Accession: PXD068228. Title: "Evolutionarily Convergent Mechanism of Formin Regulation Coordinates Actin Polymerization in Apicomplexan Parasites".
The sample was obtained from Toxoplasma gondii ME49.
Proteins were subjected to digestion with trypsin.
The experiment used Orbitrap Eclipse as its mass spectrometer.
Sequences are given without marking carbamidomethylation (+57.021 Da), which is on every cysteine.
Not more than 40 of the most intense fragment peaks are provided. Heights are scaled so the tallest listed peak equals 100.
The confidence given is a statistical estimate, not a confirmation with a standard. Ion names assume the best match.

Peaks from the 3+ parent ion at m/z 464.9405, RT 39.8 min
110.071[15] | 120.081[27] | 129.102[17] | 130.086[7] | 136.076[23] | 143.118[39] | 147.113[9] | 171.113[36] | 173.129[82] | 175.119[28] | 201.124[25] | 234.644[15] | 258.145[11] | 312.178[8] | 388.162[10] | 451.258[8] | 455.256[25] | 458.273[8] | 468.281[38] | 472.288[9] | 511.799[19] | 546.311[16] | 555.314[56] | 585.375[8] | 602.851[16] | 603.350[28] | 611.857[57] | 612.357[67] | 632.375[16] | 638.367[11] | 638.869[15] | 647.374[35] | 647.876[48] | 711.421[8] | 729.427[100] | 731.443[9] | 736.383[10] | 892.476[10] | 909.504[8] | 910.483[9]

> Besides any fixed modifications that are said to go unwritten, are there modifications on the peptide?
Nope.

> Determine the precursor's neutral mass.
1391.800 Da. Working: subtract the proton mass 1.00728 from the m/z, then multiply by 3.

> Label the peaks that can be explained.
y11++ isotope	612.357
y11++	611.857
y10++	555.314
y12++ isotope	647.876
a2	143.118
y3	468.281
b2	171.113
y12++	647.374
y1	175.119
y8++	455.256
y9++	511.799
y11-H2O++	602.851
y10-H2O++	546.311
y3++	234.644
H immonium	110.071
y12-H2O++ isotope	638.869
y12-H2O++	638.367
y6-NH3	736.383
y8-NH3	892.476
y8	909.504
y3-NH3	451.258

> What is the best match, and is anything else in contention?
VALSIGVAVDHRR (prob. 99%)
Probably mixed in: TVGSLLSPR/2 at m/z 465.27, with b2 201.124, b3 258.145, y4 472.288, y5 585.375, y7 729.427